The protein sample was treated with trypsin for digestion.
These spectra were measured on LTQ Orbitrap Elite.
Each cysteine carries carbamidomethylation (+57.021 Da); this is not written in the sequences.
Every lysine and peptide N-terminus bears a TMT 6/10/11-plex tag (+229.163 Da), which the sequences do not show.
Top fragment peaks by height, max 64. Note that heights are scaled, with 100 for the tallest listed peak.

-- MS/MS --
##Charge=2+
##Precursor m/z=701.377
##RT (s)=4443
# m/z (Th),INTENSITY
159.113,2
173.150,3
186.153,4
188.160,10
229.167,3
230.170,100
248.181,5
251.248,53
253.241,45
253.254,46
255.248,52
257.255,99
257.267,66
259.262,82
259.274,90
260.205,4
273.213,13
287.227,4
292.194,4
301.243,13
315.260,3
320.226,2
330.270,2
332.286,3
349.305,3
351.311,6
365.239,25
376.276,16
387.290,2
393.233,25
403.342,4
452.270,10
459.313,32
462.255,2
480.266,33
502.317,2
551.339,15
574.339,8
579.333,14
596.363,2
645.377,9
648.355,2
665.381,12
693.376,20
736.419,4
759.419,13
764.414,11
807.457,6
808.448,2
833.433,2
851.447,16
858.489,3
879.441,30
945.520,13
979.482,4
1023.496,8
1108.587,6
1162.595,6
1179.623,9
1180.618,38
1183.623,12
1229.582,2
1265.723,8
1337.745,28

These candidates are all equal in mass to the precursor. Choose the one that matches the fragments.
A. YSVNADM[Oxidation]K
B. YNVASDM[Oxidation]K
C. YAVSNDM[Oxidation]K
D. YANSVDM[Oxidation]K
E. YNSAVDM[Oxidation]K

(A)
b and y ions matched to peaks: 7 for A, 4 for B, 4 for C, 4 for D and 5 for E.

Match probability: 99%
Identified fragments: 230.17: cleaved tag; 365.24: a1; 376.28: y1; 393.23: b1; 452.27: a2; 459.31: y2-CH4SO; 462.26: b2-H2O; 480.27: b2; 551.34: a3; 574.34: y3-CH4SO; 579.33: b3; 645.38: y4-CH4SO; 665.38: a4; 693.38: b4; 736.42: a5; 759.42: y5-CH4SO; 764.41: b5; 851.45: a6; 858.49: y6-CH4SO; 879.44: b6; 945.52: y7-CH4SO